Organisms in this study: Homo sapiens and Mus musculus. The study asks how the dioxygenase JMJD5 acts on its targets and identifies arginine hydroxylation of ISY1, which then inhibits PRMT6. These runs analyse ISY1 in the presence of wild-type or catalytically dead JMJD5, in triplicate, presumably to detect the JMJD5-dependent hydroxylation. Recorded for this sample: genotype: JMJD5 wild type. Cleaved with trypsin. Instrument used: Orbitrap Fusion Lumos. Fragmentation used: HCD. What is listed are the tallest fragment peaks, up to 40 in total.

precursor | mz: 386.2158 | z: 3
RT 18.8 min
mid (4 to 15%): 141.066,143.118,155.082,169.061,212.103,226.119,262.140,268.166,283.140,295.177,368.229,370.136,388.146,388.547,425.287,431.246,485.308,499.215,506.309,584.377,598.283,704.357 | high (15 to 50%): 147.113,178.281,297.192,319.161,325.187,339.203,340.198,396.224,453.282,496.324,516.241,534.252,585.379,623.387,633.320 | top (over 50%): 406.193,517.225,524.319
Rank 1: KGPGLAVQSGDK
How sure: very high
Molecular formula: C49H85N15O17; Monoisotopic mass: 1155.6248 Da; Bond coverage: 8 of 11; Source protein: RNA-binding protein 14 (RBM14, Q96PK6); Residues: 153-164; Taxon: Homo sapiens; Neutral mass: 1155.626 Da
What each peak is: y(1) = 147.113 | y(2) = 262.140 | y(3) = 319.161 | y(4) = 406.193 | y(5) = 534.252 | y(6) = 633.320 | y(7) = 704.357 | b(4) = 340.198 | b(5) = 453.282 | b(6) = 524.319 | b(7) = 623.387 | y(5)-H2O = 516.241 | y(5)-NH3 = 517.225 | b(6)-H2O = 506.309 | a(5) = 425.287 | a(6) = 496.324 | int. GP = 155.082 | int. GPG = 212.103 | int. PGL = 268.166 | int. GPGL = 325.187 | int. PGLA = 339.203 | int. QSGD = 388.146